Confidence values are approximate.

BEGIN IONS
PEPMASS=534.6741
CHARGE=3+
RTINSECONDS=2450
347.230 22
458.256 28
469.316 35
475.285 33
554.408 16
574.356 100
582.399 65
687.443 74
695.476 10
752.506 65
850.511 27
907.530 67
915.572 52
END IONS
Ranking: {"KVQLLLGYLVQSIK": 0.99}
Mods: none | Formula: C76H132N18O19 | Precursor error: +5.5 ppm | Cleavages seen: 8 of 13 | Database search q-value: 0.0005 | Measured neutral mass: 1601.000 Da | Order not fixed by the main ion series: K1-L4, S12-K14
Peak annotations: 347.230 = y3+, 458.256 = y4-NH3+, 469.316 = b4+, 475.285 = y4+, 554.408 = a5+, 574.356 = y5+, 582.399 = b5+, 687.443 = y6+, 695.476 = b6+, 752.506 = b7+, 850.511 = y7+, 907.530 = y8+, 915.572 = b8+

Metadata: Sample species: Arabidopsis thaliana. Sample conditions: strain: Col-0; time: 2.5 weeks growth; medium: soil, 16 hour photoperiod. Protease: trypsin. The peptides were measured on Q Exactive.